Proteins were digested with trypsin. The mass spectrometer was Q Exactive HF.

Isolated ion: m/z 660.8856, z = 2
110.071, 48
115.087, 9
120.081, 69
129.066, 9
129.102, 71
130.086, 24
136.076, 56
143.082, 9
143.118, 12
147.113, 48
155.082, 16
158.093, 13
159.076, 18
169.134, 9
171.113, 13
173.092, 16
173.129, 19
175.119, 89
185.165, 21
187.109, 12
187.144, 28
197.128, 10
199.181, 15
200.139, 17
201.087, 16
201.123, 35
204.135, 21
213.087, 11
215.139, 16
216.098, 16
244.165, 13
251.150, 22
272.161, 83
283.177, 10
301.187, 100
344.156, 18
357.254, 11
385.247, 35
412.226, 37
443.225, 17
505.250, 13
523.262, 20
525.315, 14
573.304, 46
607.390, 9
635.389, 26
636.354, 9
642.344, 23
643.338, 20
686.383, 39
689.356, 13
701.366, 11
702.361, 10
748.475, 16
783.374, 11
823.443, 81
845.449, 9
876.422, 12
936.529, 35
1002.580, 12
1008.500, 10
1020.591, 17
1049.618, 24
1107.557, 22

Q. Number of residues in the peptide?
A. It contains 13 residues.

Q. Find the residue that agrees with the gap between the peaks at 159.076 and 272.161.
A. The distance between the peaks is 113.085, which fits the residue mass of leucine or isoleucine (L/I), 113.084.

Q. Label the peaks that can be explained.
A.
mz,ion
301.187,y3
272.161,b3
823.443,y8
129.102,y1-18
110.071,imm(H)
147.113,y1
573.304,y6
686.383,y7
412.226,y8^2+
936.529,y9
385.247,b4
635.389,b6
1049.618,y10
130.086,y1-17
251.150,IH internal
204.135,y2
159.076,b2
1020.591,b10
155.082,PG internal
748.475,b7
216.098,SQ internal
525.315,y10^2+
171.113,GI internal
244.165,a3
187.109,y2-17
1002.580,b10-18
143.118,GI-28 internal
283.177,y3-18
607.390,a6

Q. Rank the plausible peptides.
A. TGILIHIGSQPGK (confidence 0.99)

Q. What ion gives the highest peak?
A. The ion y3 accounts for m/z 301.187: the last 3 residues (PGK), charge 1+.

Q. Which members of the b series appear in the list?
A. b2, b3, b4, b6, b7 and b10.